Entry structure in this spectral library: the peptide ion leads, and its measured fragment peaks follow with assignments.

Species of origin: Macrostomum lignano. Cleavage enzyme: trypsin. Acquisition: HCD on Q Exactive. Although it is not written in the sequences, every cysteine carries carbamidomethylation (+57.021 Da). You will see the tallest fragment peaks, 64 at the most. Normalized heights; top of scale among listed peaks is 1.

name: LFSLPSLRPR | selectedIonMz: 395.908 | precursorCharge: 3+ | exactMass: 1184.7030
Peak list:
- 101.07; 0.014
- 103.05; 0.029
- 110.07; 0.019
- 112.09; 0.028 (immonium R-NH3)
- 115.09; 0.017
- 116.07; 0.014
- 120.08; 1.000 (immonium F)
- 128.11; 0.018
- 129.10; 0.021
- 157.10; 0.024 (internal-PS-CO)
- 157.11; 0.013 (y_1-H2O)
- 158.09; 0.014 (y_1-NH3)
- 173.13; 0.469 (internal-SL-CO)
- 175.12; 0.087 (y_1)
- 183.15; 0.019
- 185.09; 0.032 (internal-PS)
- 185.16; 0.013
- 199.18; 0.060
- 201.12; 0.054 (internal-SL)
- 207.11; 0.068 (internal-FS-CO)
- 217.10; 0.030 (internal-FS-H2O)
- 233.17; 0.258 (a_2)
- 235.11; 0.076 (internal-FS)
- 255.14; 0.021 (y_2-NH3)
- 261.16; 0.030 (b_2)
- 271.18; 0.016 (y_4++)
- 272.17; 0.087 (y_2)
- 280.17; 0.016 (internal-SLP-H2O)
- 298.18; 0.014 (internal-SLP)
- 302.19; 0.017
- 314.70; 0.020 (y_5++)
- 322.19; 0.017
- 330.18; 0.031 (b_3-H2O)
- 333.21; 0.019
- 342.21; 0.014
- 354.22; 0.024 (y_6-H2O++)
- 354.71; 0.142 (y_6-NH3++)
- 363.22; 0.667 (y_6++)
- 411.25; 0.019 (y_3-NH3)
- 419.77; 0.109 (y_7++)
- 428.27; 0.015 (y_3)
- 435.27; 0.029
- 437.25; 0.021
- 454.28; 0.048 (y_8-H2O++)
- 463.28; 0.293 (y_8++)
- 468.27; 0.016
- 472.29; 0.018
- 524.33; 0.024 (y_4-NH3)
- 527.81; 0.036 (y_9-H2O++)
- 536.82; 0.156 (y_9++)
- 546.30; 0.012
- 563.33; 0.054
- 568.36; 0.021
- 569.34; 0.069
- 586.37; 0.018
- 611.36; 0.096 (y_5-NH3)
- 628.39; 0.054 (y_5)
- 665.41; 0.028
- 676.41; 0.034
- 683.42; 0.047
- 707.43; 0.021 (y_6-H2O)
- 708.42; 0.136 (y_6-NH3)
- 725.44; 0.212 (y_6)
- 749.83; 0.023
ID confidence: 99%

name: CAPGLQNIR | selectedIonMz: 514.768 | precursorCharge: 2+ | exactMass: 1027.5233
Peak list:
- 101.07; 0.178 (immonium Q)
- 110.07; 0.279
- 113.07; 0.201
- 115.09; 0.076
- 116.07; 0.073
- 120.08; 0.198
- 127.09; 0.087
- 129.10; 0.351
- 130.09; 0.065
- 133.04; 0.249 (a_1)
- 136.08; 0.406
- 141.07; 0.180
- 141.10; 0.150
- 143.12; 0.080
- 145.10; 0.152
- 147.11; 0.118
- 155.08; 0.181
- 159.06; 0.088
- 161.04; 0.077
- 169.10; 0.163
- 169.13; 0.085
- 171.11; 0.061
- 173.09; 0.189
- 173.13; 0.136
- 175.12; 0.435 (y_1)
- 183.15; 0.065
- 185.13; 0.089
- 185.16; 0.065
- 187.05; 0.117
- 187.14; 0.107
- 197.13; 0.340
- 199.18; 0.076
- 201.12; 0.070
- 204.08; 0.793 (a_2)
- 215.14; 0.094
- 226.12; 0.067 (internal-APG)
- 231.10; 0.067
- 232.08; 0.114 (b_2)
- 244.17; 0.119
- 255.15; 0.099
- 256.17; 0.164
- 262.15; 0.163
- 268.17; 0.167 (internal-PGL)
- 272.17; 1.000
- 276.07; 0.097
- 285.16; 0.096
- 288.20; 0.069 (y_2)
- 304.29; 0.099
- 310.21; 0.074
- 327.20; 0.146
- 369.22; 0.155
- 399.24; 0.465 (y_7++)
- 402.25; 0.071 (y_3)
- 473.20; 0.296
- 482.31; 0.219
- 530.30; 0.143 (y_4)
- 597.34; 0.127
- 643.39; 0.073 (y_5)
- 647.31; 0.097
- 700.41; 0.297 (y_6)
- 744.36; 0.070
- 752.00; 0.082
- 757.37; 0.062
- 797.46; 0.699 (y_7)
ID confidence: 99%

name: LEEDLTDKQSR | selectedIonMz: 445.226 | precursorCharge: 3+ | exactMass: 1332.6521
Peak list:
- 101.07; 0.116 (immonium Q)
- 102.06; 0.390 (immonium E)
- 110.07; 0.109
- 112.09; 0.088 (immonium R-NH3)
- 120.08; 0.143
- 129.07; 0.081
- 129.10; 0.620
- 130.09; 0.153
- 131.08; 0.080
- 136.08; 0.129
- 143.08; 0.081
- 147.11; 0.178
- 152.11; 0.068
- 158.09; 0.136 (y_1-NH3)
- 159.11; 0.117
- 173.13; 0.161
- 175.12; 0.504 (y_1)
- 183.11; 0.065
- 187.14; 0.073
- 195.08; 0.093
- 197.13; 0.121
- 199.07; 0.111 (internal-TD-H2O)
- 201.12; 0.277 (internal-DL-CO)
- 209.03; 0.067
- 213.09; 0.114
- 215.14; 1.000 (a_2)
- 217.08; 0.103 (internal-TD)
- 226.12; 0.088
- 227.07; 0.147 (internal-ED-H2O)
- 229.12; 0.105 (internal-DL)
- 231.10; 0.194 (internal-EE-CO)
- 241.08; 0.268 (internal-EE-H2O)
- 243.13; 0.344 (b_2)
- 245.08; 0.299 (internal-ED)
- 259.09; 0.067 (internal-EE)
- 259.66; 0.075 (y_4++)
- 262.15; 0.266 (y_2)
- 312.16; 0.105 (internal-DLT-H2O)
- 317.17; 0.084 (y_5++)
- 330.17; 0.069 (internal-DLT)
- 356.11; 0.282 (internal-EED-H2O)
- 359.03; 0.220
- 367.69; 0.294 (y_6++)
- 373.18; 0.079 (y_3-NH3)
- 374.12; 0.114 (internal-EED)
- 390.21; 0.356 (y_3)
- 415.23; 0.092 (y_7-H2O++)
- 424.23; 0.604 (y_7++)
- 441.20; 0.121
- 447.23; 0.104
- 481.75; 0.263 (y_8++)
- 518.30; 0.660 (y_4)
- 537.27; 0.325 (y_9-H2O++)
- 546.27; 0.324 (y_9++)
- 560.32; 0.063
- 592.78; 0.111
- 601.79; 0.411 (y_10-H2O++)
- 610.79; 0.256 (y_10++)
- 633.33; 0.617 (y_5)
- 647.35; 0.248
- 716.37; 0.063 (y_6-H2O)
- 734.38; 0.817 (y_6)
- 847.46; 0.193 (y_7)
- 962.49; 0.225 (y_8)
ID confidence: 99%

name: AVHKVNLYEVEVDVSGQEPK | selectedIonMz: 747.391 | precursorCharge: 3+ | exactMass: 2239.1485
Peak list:
- 101.07; 0.142 (immonium Q)
- 102.06; 0.165 (immonium E)
- 110.07; 0.327 (immonium H)
- 120.08; 0.173
- 129.10; 0.404 (y_1-H2O)
- 130.09; 0.092 (y_1-NH3)
- 136.08; 1.000 (immonium Y)
- 143.12; 0.358 (a_2)
- 147.11; 0.122 (y_1)
- 159.09; 0.374
- 169.13; 0.087
- 171.11; 0.140 (b_2)
- 175.12; 0.166
- 183.11; 0.240
- 183.15; 0.115
- 187.11; 0.180 (y_3++)
- 200.14; 0.108 (internal-NL-CO)
- 201.12; 0.457 (internal-EV-CO)
- 209.20; 0.094
- 209.22; 0.607
- 209.23; 0.414
- 209.24; 0.227
- 211.11; 0.091 (internal-EV-H2O)
- 211.14; 0.102
- 213.16; 0.090
- 215.10; 0.116 (internal-VD)
- 226.16; 0.233 (y_2-H2O)
- 228.13; 0.092 (internal-NL)
- 229.12; 0.306 (internal-EV)
- 244.13; 0.167 (internal-VSG)
- 244.17; 0.773 (y_2)
- 249.16; 0.101
- 258.11; 0.094 (internal-QE)
- 260.11; 0.101
- 262.15; 0.173
- 273.12; 0.109 (internal-SGQ)
- 278.15; 0.155
- 288.13; 0.087
- 293.11; 0.195 (internal-YE)
- 308.17; 0.226 (b_3)
- 316.13; 0.691
- 326.13; 0.107
- 355.20; 0.268 (y_3-H2O)
- 357.19; 0.347
- 364.22; 0.093
- 391.24; 0.135
- 402.16; 0.115 (internal-SGQE)
- 415.20; 0.455
- 449.27; 0.145
- 463.27; 0.084 (b_8++)
- 470.28; 0.114
- 513.79; 0.086
- 527.79; 0.206 (b_9++)
- 535.33; 0.112 (b_5)
- 558.29; 0.192 (y_5)
- 577.32; 0.163 (b_10++)
- 616.26; 0.085
- 645.32; 0.461 (y_6)
- 744.39; 0.260 (y_7)
- 762.46; 0.146 (b_7)
- 859.42; 0.491 (y_8)
- 958.48; 0.269 (y_9)
- 1054.56; 0.101 (b_9)
- 1087.53; 0.145 (y_10)
ID confidence: 99%

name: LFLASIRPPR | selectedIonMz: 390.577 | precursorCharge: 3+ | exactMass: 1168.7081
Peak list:
- 103.05; 0.027
- 110.07; 0.033
- 112.09; 0.049 (immonium R-NH3)
- 115.09; 0.026
- 116.07; 0.014
- 120.08; 1.000 (immonium F)
- 129.10; 0.075
- 130.09; 0.015
- 136.08; 0.091
- 140.14; 0.016
- 147.11; 0.020
- 149.02; 0.016
- 157.11; 0.015 (y_1-H2O)
- 157.13; 0.089 (internal-LA-CO)
- 159.09; 0.021
- 162.11; 0.014
- 165.10; 0.101
- 166.09; 0.025
- 173.13; 0.054 (internal-SI-CO)
- 175.12; 0.137 (y_1)
- 178.05; 0.019
- 183.15; 0.027
- 185.13; 0.056 (internal-LA)
- 188.07; 0.014
- 193.10; 0.048
- 199.18; 0.168
- 201.12; 0.028 (internal-SI)
- 210.03; 0.022
- 212.14; 0.015
- 213.09; 0.019
- 213.16; 0.013
- 226.12; 0.017
- 227.18; 0.116
- 233.17; 0.397 (a_2)
- 253.17; 0.017
- 254.15; 0.024 (internal-LAS-H2O)
- 261.16; 0.112 (b_2)
- 272.16; 0.020 (internal-LAS)
- 272.17; 0.016 (y_2)
- 303.15; 0.017
- 309.19; 0.018
- 319.71; 0.014 (y_5++)
- 351.21; 0.020 (y_3-H2O)
- 352.20; 0.040 (y_3-NH3)
- 354.71; 0.016 (y_6-NH3++)
- 357.23; 0.017 (internal-SIR)
- 363.22; 0.027 (y_6++)
- 369.22; 0.130 (y_3)
- 398.74; 0.182 (y_7++)
- 428.26; 0.029 (internal-ASIR)
- 446.28; 0.022 (y_8-H2O++)
- 455.29; 0.589 (y_8++)
- 508.30; 0.057 (y_4-NH3)
- 520.32; 0.015
- 528.82; 0.334 (y_9++)
- 541.35; 0.027
- 621.38; 0.022 (y_5-NH3)
- 683.42; 0.014
- 708.42; 0.103 (y_6-NH3)
- 725.45; 0.015 (y_6)
- 736.45; 0.022
- 751.62; 0.015
- 779.45; 0.101 (y_7-NH3)
- 796.48; 0.019 (y_7)
ID confidence: 99%